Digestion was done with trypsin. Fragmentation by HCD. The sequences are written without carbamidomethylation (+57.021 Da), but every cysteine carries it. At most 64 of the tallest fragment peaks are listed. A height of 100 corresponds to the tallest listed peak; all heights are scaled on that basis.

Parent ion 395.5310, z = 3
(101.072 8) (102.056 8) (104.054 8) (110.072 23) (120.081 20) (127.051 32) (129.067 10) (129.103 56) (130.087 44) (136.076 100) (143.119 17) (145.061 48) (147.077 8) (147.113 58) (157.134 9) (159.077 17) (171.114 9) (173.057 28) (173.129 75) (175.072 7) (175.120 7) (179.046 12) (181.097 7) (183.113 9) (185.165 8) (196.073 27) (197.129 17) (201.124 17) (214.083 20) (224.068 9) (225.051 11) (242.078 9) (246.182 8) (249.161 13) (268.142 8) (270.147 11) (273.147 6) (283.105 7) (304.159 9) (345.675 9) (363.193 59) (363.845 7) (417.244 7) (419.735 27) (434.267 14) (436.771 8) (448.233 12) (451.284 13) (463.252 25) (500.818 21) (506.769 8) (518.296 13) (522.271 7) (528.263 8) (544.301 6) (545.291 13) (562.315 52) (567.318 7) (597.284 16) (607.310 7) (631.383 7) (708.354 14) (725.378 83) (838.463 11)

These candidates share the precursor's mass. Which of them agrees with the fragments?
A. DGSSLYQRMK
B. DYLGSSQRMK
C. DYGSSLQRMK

A, that is, DGSSLYQRMK.

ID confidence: secure
Fragment annotation: 101.072 (immonium Q) | 104.054 (immonium M) | 129.103 (y1-H2O+) | 130.087 (y1-NH3+) | 136.076 (immonium Y) | 145.061 (a2+) | 147.077 (int SS-CO) | 147.113 (y1+) | 173.057 (b2+) | 173.129 (int SL-CO) | 175.072 (int SS) | 183.113 (int SL-H2O) | 201.124 (int SL) | 242.078 (b3-H2O+) | 273.147 (y4-NH3++) | 363.193 (y5++) | 419.735 (y6++) | 448.233 (int YQR) | 463.252 (y7++) | 506.769 (y8++) | 544.301 (y4-H2O+) | 545.291 (y4-NH3+) | 562.315 (y4+) | 708.354 (y5-NH3+) | 725.378 (y5+) | 838.463 (y6+)